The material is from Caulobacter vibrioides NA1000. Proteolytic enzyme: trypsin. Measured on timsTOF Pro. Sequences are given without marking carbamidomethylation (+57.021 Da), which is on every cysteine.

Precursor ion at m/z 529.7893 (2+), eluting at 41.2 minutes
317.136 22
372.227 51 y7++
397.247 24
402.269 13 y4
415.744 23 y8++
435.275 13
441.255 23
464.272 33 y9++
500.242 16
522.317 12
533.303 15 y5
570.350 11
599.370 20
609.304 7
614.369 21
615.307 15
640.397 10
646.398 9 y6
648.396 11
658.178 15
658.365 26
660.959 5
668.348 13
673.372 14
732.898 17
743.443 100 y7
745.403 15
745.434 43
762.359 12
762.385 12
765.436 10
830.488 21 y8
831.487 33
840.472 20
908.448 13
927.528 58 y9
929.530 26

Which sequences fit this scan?
MPSPLMAALK
Certainty: very strong